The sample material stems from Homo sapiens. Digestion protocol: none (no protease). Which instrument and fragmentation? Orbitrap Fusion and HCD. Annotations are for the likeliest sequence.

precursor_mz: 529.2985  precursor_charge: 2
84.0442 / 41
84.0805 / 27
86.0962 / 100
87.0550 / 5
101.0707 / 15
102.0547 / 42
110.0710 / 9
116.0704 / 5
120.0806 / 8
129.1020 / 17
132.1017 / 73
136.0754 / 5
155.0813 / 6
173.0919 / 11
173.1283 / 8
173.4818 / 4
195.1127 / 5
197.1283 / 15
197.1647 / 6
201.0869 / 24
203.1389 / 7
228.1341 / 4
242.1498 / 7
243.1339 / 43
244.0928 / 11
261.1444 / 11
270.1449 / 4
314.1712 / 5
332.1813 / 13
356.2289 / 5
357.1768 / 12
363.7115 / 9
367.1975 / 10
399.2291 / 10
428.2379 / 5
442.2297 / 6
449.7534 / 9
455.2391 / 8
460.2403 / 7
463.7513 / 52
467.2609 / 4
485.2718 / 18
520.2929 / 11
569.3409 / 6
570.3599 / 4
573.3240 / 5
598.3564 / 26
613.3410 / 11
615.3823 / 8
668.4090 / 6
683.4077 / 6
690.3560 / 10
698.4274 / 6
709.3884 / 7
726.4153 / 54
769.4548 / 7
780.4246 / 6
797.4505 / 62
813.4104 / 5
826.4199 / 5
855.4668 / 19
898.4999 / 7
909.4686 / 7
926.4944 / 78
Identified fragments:
mz,ion
132.10,y1
261.14,y2
332.18,y3
460.24,y4
573.32,y5
356.23,b3
485.27,b4
598.36,b5
726.42,b6
363.71,b6++
797.45,b7
399.23,b7++
926.49,b8
463.75,b8++
243.13,y2-H2O
314.17,y3-H2O
442.23,y4-H2O
467.26,b4-H2O
709.39,b6-NH3
780.42,b7-NH3
909.47,b8-NH3
455.24,b8-NH3++
570.36,a5
769.45,a7
898.50,a8
520.29,parent-H2O++
173.09,internal AE-CO
201.09,internal AE
228.13,internal IN
242.15,internal LQ
244.09,internal NE
357.18,internal INE
84.04,Imm-E-H2O
84.08,Imm-K-NH3
86.10,Imm-L/I
87.06,Imm-N
101.07,Imm-Q
102.05,Imm-E
Best candidate: KINELQAEL
ID confidence: 99%
Modifications: none | Calculated monoisotopic mass: 1056.5815 Da | Precursor error: +0.9 ppm | Intensity explained: 80% | Bonds covered: 6 of 8 | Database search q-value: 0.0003 | Protein match: Protein diaphanous homolog 3 (DIAPH3, Q9NSV4) | Position in protein: 536-544 | Residues whose order the peaks leave open: K1-N3